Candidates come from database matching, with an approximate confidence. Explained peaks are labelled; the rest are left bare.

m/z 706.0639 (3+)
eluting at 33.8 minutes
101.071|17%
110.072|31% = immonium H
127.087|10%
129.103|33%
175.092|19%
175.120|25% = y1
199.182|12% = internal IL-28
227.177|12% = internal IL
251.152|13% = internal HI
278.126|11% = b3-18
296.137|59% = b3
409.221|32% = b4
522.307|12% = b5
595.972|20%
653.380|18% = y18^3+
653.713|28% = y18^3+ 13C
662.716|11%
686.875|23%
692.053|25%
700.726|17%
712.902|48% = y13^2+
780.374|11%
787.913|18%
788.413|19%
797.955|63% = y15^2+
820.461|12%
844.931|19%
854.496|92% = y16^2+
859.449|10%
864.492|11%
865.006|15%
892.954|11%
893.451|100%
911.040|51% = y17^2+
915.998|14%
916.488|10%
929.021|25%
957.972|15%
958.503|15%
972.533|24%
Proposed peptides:
1. SAHILGIPIEAEGALEIARR - 0.90
PTMs: none
Elemental formula: C93H158N28O28
Calculated mass: 2115.1800 Da
Precursor mass error: -4.8 ppm
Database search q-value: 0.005
Neutral mass: 2115.170 Da
Order not fixed by the main ion series: S1-A2, G6-I7, P8-R19

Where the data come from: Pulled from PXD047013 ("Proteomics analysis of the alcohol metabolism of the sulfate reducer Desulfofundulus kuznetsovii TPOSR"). Species sampled: Desulfofundulus sp. TPOSR. The proteins underwent trypsin digestion. Peptides were fragmented with HCD and the spectra were recorded on Orbitrap Exploris 480.